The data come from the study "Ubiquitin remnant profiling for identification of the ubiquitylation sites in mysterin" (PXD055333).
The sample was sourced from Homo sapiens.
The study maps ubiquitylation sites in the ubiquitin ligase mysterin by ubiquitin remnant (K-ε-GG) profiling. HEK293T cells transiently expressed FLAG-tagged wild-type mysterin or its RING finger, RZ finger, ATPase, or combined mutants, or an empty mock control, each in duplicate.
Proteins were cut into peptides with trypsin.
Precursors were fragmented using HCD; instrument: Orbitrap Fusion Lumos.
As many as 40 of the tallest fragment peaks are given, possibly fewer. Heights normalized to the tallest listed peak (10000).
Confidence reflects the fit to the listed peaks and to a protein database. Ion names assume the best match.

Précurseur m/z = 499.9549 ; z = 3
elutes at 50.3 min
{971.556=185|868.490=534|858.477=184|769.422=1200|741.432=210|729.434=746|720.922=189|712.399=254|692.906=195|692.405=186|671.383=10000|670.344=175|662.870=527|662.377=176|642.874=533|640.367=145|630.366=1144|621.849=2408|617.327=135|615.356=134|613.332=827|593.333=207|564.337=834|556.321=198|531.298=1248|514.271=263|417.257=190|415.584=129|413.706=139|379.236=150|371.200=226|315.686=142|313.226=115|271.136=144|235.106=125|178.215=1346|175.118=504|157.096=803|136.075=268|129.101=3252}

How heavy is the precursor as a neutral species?
By the relation M = (m/z − 1.00728) × 3, M is 1496.843 Da.

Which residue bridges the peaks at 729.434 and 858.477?
Gap of 129.043 observed, consistent with residue mass 129.043 for glutamate (E).

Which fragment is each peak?
y1 = 175.118, y2 = 417.257, y3 = 531.298, y4 = 630.366, y4^2 = 315.686, y5 = 729.434, y6 = 858.477, y7 = 971.556, y8^2 = 564.337, y9^2 = 621.849, y10^2 = 671.383, y11^2 = 720.922, b2 = 157.096, b6 = 640.367, b7 = 769.422, b8 = 868.490, b11^2 = 662.377, y3-NH3 = 514.271, y4-NH3 = 613.332, y5-NH3 = 712.399, y10-NH3^2 = 662.870, a2 = 129.101, int VDR = 371.200

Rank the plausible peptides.
GVVDRLEVVNK(+114.04)R
Probability: 0.99